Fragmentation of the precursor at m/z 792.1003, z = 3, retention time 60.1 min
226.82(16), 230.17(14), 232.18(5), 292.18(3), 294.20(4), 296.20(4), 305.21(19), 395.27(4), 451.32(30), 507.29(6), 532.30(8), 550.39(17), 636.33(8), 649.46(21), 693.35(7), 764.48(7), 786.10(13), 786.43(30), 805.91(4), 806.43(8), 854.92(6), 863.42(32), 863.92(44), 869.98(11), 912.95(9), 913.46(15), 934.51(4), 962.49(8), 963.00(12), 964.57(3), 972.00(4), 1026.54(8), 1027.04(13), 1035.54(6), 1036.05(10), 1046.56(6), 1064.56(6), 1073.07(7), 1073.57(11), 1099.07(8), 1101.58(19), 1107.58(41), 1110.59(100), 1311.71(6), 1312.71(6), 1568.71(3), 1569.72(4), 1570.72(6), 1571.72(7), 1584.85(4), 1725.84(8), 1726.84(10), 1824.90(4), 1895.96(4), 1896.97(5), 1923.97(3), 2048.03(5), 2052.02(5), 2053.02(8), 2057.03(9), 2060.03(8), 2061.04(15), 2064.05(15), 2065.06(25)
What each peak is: 305.21 is intact tag, 451.32 is y1+, 507.29 is b1+, 532.30 is b6++, 550.39 is y2+, 636.33 is b2+, 649.46 is y3+, 693.35 is b3+, 764.48 is y4+, 786.10 is precursor-H2O+++, 786.43 is precursor-NH3+++, 805.91 is b11++, 806.43 is b4+, 854.92 is b12-NH3++, 863.42 is b12++, 863.92 is b12++ isotope, 869.98 is y13++, 912.95 is b13++, 913.46 is b13++ isotope, 934.51 is y14++, 962.49 is b14++, 963.00 is b14++ isotope, 964.57 is y6+, 1046.56 is b6-NH3+, 1311.71 is y9+, 1312.71 is y9+ isotope, 1725.84 is b12+, 1726.84 is b12+ isotope, 1824.90 is b13+, 1923.97 is b14+
Matches:
1. [+304.2071]-W[+15.9949]EGITRPYSAEDVVK[+304.2071] (confidence 0.90)
Modifications: a TMTpro tag on the N-terminus, oxidation on W1 and a TMTpro tag on K15
Formula: C95[13C]14H170N22[15N]4O32
Calculated monoisotopic mass: 2373.2826 Da
Error: -1.5 ppm
Bond coverage: 10 of 14
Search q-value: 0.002
Precursor neutral mass: 2373.279 Da
Residues whose order the peaks leave open: T5-R6, P7-S9, A10-E11

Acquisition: Digest: trypsin. Instrument of acquisition: Orbitrap Fusion Lumos.